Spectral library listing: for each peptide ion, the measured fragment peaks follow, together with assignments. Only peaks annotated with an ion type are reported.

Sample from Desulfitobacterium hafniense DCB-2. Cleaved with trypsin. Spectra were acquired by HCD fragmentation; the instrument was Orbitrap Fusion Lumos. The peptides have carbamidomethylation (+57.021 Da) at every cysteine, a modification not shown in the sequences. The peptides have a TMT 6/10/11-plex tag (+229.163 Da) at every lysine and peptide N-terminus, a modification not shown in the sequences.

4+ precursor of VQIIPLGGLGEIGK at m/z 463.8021
102.056: I = 43 <Imm-E>
171.114: I = 46 <int. LG>
183.151: I = 319 <int. IP-CO>
187.073: I = 39 <int. GE>
211.146: I = 126 <int. IP>
228.137: I = 52 <int. LGG>
230.172: I = 391 <cleaved tag>
268.168: I = 113 <int. PLG>
301.246: I = 75 <a1>
325.190: I = 144 <int. PLGG>
329.241: I = 246 <b1>
376.279: I = 214 <y1>
433.301: I = 817 <y2>
457.301: I = 999 <b2>
542.391: I = 224 <a3>
546.386: I = 243 <y3>
570.387: I = 684 <b3>
675.432: I = 41 <y4>
683.471: I = 270 <b4>
732.451: I = 150 <y5>
845.538: I = 42 <y6>
959.579: I = 107 <y8>
1007.650: I = 81 <b8>
Conf.: 99%

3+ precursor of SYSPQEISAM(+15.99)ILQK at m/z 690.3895
102.056: I = 42 <Imm-E>
219.082: I = 61 <int. AM(+15.99)>
226.121: I = 177 <int. PQ>
230.172: I = 274 <cleaved tag>
233.134: I = 102 <int. M(+15.99)I-CO>
261.129: I = 33 <int. M(+15.99)I>
306.115: I = 87 <int. SAM(+15.99)>
317.205: I = 78 <b1>
355.165: I = 140 <int. PQE>
376.280: I = 436 <y1>
419.200: I = 33 <int. ISAM(+15.99)>
452.275: I = 47 <a2>
480.270: I = 177 <b2>
486.329: I = 52 <y2-H2O>
487.313: I = 151 <y2-NH3>
504.339: I = 588 <y2>
539.308: I = 91 <a3>
549.293: I = 144 <b3-H2O>
567.303: I = 999 <b3>
617.424: I = 632 <y3>
730.509: I = 241 <y4>
764.421: I = 106 <a5>
792.416: I = 526 <b5>
813.547: I = 158 <y5-CH4SO>
877.545: I = 48 <y5>
884.584: I = 83 <y6-CH4SO>
893.464: I = 187 <a6>
904.434: I = 35 <b6-NH3>
921.460: I = 897 <b6>
971.617: I = 157 <y7-CH4SO>
1006.549: I = 42 <a7>
1034.544: I = 157 <b7>
1035.618: I = 38 <y7>
1103.566: I = 70 <b8-H2O>
1121.577: I = 102 <b8>
1174.604: I = 42 <b9-H2O>
1192.615: I = 63 <b9>
1339.650: I = 29 <b10>
Conf.: 99%